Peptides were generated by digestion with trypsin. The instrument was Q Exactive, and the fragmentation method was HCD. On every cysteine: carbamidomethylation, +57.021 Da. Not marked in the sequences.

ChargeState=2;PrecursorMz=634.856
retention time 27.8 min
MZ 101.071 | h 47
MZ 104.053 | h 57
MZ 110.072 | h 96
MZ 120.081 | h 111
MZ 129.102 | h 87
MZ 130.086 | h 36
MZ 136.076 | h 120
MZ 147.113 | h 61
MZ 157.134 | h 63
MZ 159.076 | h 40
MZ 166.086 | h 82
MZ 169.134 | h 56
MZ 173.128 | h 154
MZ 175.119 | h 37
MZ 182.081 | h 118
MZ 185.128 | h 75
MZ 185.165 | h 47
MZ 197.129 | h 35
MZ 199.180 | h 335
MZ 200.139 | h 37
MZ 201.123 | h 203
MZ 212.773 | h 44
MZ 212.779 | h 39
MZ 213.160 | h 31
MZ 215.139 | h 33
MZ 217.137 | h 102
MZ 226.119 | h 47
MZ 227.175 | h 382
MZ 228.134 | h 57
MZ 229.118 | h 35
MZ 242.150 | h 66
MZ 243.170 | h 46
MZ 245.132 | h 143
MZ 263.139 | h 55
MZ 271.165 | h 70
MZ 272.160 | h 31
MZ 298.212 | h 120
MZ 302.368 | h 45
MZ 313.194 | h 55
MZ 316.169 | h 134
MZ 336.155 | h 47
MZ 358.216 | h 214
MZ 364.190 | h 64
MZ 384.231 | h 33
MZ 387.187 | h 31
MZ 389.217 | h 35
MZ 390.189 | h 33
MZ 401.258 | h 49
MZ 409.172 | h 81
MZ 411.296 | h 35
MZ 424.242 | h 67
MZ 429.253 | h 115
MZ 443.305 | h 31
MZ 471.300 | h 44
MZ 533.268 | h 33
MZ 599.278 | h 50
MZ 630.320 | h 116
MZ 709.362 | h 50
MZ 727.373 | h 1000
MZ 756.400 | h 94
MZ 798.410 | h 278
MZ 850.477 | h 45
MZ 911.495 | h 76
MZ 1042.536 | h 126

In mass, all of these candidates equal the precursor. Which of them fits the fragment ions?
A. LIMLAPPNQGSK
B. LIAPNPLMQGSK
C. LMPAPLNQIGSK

Candidate A, LIMLAPPNQGSK. Tally of matched b and y ions: 11 for A, 5 for B and 2 for C.

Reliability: confident
Annotation: y7+ at 727.373; b2+ at 227.175; a2+ at 199.180; y8+ at 798.410; b3+ at 358.216; int IM at 245.132; int MLA at 316.169; y10+ at 1042.536; y6+ at 630.320; int IMLA at 429.253; int IM-CO at 217.137; y1-H2O+ at 129.102; y9+ at 911.495; int LA at 185.128; y7++ at 364.190; int LA-CO at 157.134; y1+ at 147.113; M immonium at 104.053; y7-H2O+ at 709.362; Q immonium at 101.071; b4+ at 471.300; y1-NH3+ at 130.086; y5+ at 533.268; a4+ at 443.305